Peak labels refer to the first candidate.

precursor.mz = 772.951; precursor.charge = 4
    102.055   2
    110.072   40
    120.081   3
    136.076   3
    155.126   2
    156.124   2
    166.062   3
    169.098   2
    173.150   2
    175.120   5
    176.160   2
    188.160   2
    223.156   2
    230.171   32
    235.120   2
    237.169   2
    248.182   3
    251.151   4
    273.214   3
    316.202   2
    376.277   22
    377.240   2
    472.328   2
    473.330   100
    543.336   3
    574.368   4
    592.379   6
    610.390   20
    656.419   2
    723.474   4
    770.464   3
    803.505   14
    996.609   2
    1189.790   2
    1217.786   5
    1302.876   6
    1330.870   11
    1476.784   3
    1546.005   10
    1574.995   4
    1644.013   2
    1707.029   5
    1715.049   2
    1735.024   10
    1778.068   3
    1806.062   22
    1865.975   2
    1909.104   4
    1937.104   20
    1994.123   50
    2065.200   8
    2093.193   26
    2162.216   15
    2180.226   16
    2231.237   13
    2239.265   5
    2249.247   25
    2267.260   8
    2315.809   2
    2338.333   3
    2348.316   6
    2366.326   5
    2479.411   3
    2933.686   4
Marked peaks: {"y1": 376.277, "y2": 473.330, "y2(2+)": 237.169, "y3": 610.390, "y4": 723.474, "y7": 996.609, "b3": 803.505, "b5": 1217.786, "b6": 1330.870, "b8": 1574.995, "b9": 1735.024, "b10": 1806.062, "b11": 1937.104, "b12": 1994.123, "b13": 2093.193, "b14": 2180.226, "b15": 2267.260, "b16": 2366.326, "b17": 2479.411, "y3-18": 592.379, "b14-18": 2162.216, "b15-18": 2249.247, "b16-18": 2348.316, "a5": 1189.790, "a6": 1302.876, "a9": 1707.029, "a10": 1778.068, "a11": 1909.104, "a13": 2065.200, "a15": 2239.265, "a16": 2338.333, "int. IH-28": 223.156, "int. HP": 235.120, "int. IH": 251.151, "immonium H": 110.072, "immonium F": 120.081, "intact tag": 230.171}
Best hit: (+229.16)-TK(+229.16)DGK(+229.16)LPFC(+57.02)AMGVSSVIHPK(+229.16) (confidence 99%)
Molecular formula: C128[13C]16H238N30[15N]4O35S2
Calculated monoisotopic mass: 3087.7748 Da
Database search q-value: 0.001
Protein match: Oxygen-dependent coproporphyrinogen-III oxidase, mitochondrial (CPOX, P36551)
Protein positions: 231-250
Neutral mass: 3087.775 Da
Order not fixed by the main ion series: T1-D3, G4-K5, P7-F8

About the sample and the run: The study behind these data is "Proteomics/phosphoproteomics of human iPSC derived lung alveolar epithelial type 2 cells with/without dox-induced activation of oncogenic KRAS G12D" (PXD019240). Sample species: Homo sapiens. Experimental condition: strain: iPSC line with NKX2-1 GFP and SFTPC tdTomato reporters; material: iPSC-derived alveolar epithelial type 2 cells; genotype: doxycycline-inducible KRAS G12D in AAVS1; extract: whole proteome; tmt mix: doxycycline vs vehicle. enzyme=trypsin. Acquisition was done on Q Exactive HF-X. Multiply charged fragments may be listed at their singly charged m/z, since the data were charge-deconvoluted.